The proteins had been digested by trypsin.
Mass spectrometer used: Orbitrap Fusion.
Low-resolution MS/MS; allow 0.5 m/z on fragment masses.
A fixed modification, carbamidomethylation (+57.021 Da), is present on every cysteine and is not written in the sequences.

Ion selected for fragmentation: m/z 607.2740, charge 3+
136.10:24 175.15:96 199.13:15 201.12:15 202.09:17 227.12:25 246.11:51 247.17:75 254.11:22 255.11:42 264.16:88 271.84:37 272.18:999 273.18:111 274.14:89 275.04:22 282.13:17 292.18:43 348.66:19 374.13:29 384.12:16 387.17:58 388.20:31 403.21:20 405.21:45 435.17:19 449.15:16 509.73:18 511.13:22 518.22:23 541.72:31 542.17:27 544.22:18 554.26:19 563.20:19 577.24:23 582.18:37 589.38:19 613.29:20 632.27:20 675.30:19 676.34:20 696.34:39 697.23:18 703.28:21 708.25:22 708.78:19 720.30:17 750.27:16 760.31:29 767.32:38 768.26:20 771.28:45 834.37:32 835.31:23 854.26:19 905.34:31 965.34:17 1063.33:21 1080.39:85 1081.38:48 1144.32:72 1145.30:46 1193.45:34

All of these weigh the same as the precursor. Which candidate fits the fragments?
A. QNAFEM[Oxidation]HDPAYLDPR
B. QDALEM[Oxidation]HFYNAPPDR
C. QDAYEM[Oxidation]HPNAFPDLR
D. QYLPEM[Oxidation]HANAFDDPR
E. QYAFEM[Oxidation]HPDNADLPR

D

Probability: 0.99
Identified fragments:
136.10,immonium Y
175.15,y1
254.11,y2-H2O
255.11,y2-NH3
264.16,a2
272.18,y2
292.18,b2
405.21,b3
541.72,b9-H2O^2
577.24,b10-H2O^2
632.27,y5-NH3
703.28,y6-NH3
760.31,b6-H2O
834.37,y7
905.34,y8